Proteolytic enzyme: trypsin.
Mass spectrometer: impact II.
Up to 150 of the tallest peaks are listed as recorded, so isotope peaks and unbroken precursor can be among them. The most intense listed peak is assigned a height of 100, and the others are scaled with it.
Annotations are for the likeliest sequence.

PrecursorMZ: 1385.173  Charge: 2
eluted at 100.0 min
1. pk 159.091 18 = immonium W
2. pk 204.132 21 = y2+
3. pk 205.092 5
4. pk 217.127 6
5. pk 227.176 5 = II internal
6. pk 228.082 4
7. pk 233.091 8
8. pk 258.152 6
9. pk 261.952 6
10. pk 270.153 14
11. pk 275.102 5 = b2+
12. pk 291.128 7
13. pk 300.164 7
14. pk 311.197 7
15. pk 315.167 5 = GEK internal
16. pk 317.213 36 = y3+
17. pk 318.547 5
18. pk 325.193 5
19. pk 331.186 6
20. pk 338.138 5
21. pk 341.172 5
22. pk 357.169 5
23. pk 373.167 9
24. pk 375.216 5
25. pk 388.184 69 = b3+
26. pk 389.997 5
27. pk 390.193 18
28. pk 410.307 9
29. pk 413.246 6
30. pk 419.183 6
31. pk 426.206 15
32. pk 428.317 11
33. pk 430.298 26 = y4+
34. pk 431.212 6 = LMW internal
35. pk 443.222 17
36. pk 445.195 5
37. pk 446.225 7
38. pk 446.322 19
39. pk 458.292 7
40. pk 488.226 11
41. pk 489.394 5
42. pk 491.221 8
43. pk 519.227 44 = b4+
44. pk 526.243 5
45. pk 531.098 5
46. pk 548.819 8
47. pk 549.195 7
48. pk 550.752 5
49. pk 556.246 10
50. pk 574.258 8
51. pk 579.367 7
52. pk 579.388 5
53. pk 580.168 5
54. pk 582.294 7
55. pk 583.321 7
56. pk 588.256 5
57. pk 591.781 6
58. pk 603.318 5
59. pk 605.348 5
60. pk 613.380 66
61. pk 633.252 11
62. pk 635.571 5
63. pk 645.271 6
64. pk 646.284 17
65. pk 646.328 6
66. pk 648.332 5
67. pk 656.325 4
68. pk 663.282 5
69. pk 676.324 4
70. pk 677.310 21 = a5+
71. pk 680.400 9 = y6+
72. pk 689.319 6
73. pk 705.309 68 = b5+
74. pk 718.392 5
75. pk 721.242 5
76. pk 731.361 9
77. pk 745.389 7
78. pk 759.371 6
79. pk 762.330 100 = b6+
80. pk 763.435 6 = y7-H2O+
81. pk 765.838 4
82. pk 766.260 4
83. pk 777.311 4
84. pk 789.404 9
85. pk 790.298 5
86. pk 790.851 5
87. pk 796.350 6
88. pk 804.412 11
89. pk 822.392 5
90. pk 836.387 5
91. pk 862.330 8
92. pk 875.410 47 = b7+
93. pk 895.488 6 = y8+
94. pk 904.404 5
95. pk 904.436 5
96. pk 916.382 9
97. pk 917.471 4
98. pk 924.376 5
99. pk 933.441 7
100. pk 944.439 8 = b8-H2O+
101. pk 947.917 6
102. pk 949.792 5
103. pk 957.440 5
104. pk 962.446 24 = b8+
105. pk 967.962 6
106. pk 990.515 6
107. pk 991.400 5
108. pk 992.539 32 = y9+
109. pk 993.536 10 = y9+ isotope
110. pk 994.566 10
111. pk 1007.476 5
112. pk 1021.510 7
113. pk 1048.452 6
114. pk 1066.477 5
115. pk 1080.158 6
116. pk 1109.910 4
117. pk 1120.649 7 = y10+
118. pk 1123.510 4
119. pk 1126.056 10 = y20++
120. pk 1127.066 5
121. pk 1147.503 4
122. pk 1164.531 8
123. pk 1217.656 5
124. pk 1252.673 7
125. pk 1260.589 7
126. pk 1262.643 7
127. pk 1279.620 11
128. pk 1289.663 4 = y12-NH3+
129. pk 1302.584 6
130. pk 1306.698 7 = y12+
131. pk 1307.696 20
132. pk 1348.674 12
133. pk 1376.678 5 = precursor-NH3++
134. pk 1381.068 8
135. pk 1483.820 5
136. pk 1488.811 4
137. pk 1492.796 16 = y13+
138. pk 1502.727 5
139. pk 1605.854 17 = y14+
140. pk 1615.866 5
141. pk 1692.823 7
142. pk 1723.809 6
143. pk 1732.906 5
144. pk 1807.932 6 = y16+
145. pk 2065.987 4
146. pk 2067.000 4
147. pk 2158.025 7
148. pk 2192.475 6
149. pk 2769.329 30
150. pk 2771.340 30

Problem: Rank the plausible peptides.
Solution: [-17.0265]-QYLMWGLSSDLWGEKPNTSYIIGK
Reliability: 0.99
Alternative assignments: none found

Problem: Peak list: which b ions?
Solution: b2, b3, b4, b5, b6, b7 and b8.

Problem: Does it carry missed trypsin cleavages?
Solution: None present.

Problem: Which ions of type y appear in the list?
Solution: y2, y3, y4, y6, y8, y9, y10, y12, y13, y14, y16 and y20.